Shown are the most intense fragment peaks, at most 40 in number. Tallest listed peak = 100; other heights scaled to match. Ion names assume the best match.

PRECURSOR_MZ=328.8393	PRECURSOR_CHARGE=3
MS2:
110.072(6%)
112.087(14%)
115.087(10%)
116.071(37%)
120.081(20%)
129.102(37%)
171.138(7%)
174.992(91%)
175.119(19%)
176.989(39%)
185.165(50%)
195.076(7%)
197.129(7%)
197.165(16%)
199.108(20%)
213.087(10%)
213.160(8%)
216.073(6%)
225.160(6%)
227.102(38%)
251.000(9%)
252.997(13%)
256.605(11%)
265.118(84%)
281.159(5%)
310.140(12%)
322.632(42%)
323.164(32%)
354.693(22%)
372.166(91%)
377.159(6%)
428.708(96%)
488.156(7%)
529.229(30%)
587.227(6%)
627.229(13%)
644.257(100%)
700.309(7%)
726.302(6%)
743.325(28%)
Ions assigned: imm(H) = 110.072, imm(R-NH3) = 112.087, y1 = 175.119, LV-CO internal = 185.165, LV internal = 213.160, b2-NH3 = 225.160, y3-NH3²⁺ = 256.605, y3²⁺ = 265.118, y4²⁺ = 322.632, parent-NH3³⁺ = 323.164, y5²⁺ = 372.166, y6²⁺ = 428.708, y3 = 529.229, y4-NH3 = 627.229, y4 = 644.257, y5-NH3 = 726.302, y5 = 743.325
Likeliest peptide: KLVDC[+57.0215]H[+57.0215]R
Probability correct: 0.90
Modified residues: carbamidomethylation on C5 and carbamidomethylation on H6
Precursor mass error: -1.0 ppm
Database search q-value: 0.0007
Species: Homo sapiens
Precursor neutral mass: 983.496 Da

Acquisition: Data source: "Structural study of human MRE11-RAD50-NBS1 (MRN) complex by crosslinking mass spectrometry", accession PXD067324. Species sampled: Homo sapiens. The sample: material: purified recombinant MRN complex with ATM and DNA; strain: Expi293F (expression host); treatment: BS3 crosslinking with 80 bp dsDNA, ATP and ATM; extract: in-gel trypsin digest. The protease used was trypsin. Measured on Orbitrap Exploris 480. Where isotope peaks gave a fragment's charge, it was converted to its singly charged m/z.